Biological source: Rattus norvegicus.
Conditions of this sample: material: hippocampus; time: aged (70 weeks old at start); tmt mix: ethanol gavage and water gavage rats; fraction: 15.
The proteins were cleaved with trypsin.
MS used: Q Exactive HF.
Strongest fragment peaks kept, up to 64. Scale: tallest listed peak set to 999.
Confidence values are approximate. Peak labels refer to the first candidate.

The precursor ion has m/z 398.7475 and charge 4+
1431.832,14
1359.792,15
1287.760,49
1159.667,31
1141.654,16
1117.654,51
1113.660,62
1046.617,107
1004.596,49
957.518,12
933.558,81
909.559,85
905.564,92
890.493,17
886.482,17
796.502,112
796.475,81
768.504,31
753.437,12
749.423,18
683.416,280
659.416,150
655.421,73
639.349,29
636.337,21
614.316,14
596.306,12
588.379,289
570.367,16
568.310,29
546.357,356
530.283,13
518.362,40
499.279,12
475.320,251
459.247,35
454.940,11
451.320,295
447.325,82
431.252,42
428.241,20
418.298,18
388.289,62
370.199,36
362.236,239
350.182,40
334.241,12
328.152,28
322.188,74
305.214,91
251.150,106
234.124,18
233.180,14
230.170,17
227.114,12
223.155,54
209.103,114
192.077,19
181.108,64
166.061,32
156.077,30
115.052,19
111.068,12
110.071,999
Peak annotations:
y1+ +K(+304.21) 451.320
y2+ +H 588.379
y3+ +A 659.416
y4+ +H 796.475
y5+ +L 909.559
y6+ +H 1046.617
y7+ +A 1117.654
b1+ +(+304.21)-G 362.236
b2+ +L 475.320
b3+ +A 546.357
b4+ +H 683.416
b5+ +L 796.502
b6+ +H 933.558
b7+ +A 1004.596
b8+ +H 1141.654
y2-H2O+ 570.367
a1+ 334.241
a2+ 447.325
a3+ 518.362
a4+ 655.421
a5+ 768.504
a6+ 905.564
a8+ 1113.660
internal AH-CO 181.108
internal AH 209.103
internal HL-CO 223.155
internal HL 251.150
internal LAH 322.188
internal AHLH 459.247
immonium H 110.071
whole tag 305.214
Proposed sequence: (+304.21)-GLAHLHAHK(+304.21)
Estimated confidence: 0.99
Molecular formula: C60[13C]14H120N18[15N]4O16
Calculated monoisotopic mass: 1590.9604 Da
Error: +0.3 ppm
Explained intensity: 86%
Bond coverage: 8 of 8
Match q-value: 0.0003
Organism: Rattus norvegicus
Precursor neutral mass: 1590.961 Da